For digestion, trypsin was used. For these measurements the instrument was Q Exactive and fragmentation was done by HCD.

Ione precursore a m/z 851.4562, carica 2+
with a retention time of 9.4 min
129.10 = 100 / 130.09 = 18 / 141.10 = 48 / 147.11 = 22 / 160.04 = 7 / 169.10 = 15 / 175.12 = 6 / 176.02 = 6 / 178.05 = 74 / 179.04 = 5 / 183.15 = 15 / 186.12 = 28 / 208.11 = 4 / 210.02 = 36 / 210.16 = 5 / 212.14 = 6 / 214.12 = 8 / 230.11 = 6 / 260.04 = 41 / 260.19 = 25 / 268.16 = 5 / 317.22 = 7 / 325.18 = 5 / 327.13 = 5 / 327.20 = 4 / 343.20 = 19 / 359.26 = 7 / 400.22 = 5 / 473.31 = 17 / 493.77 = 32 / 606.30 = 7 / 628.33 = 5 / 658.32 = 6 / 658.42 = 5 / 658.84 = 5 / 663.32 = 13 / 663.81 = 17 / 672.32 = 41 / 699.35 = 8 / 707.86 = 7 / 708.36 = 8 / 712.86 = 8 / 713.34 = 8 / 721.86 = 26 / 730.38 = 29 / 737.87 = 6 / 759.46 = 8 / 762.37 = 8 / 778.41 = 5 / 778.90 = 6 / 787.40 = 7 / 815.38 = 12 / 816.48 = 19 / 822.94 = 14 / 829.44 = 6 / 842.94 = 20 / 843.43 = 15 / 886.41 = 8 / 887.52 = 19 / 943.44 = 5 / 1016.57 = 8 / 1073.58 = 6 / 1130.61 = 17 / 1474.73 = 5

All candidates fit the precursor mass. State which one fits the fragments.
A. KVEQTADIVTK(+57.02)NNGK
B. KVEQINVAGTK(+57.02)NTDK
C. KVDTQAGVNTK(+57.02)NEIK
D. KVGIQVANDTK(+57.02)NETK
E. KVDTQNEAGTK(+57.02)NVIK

Answer: E

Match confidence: 0.90
Peak assignments: y1-H2O (129.10) | y1-NH3 (130.09) | y1 (147.11) | int(NV-CO) (186.12) | b2-H2O (210.16) | int(NV) (214.12) | int(TQ) (230.11) | y2 (260.19) | b3-H2O (325.18) | int(NVI) (327.20) | b3 (343.20) | y3 (359.26) | y4 (473.31) | b11-H2O++ (606.30) | y5 (658.42) | b12-H2O++ (663.32) | b12-NH3++ (663.81) | b12++ (672.32) | b13-H2O++ (712.86) | b13-NH3++ (713.34) | b13++ (721.86) | y13++ (737.87) | y6 (759.46) | b14++ (778.41) | y14-NH3++ (778.90) | y14++ (787.40) | b7 (815.38) | y7 (816.48) | prec-NH3++ (842.94) | b8 (886.41) | y8 (887.52) | b9 (943.44) | y9 (1016.57) | y10 (1130.61) | y13 (1474.73)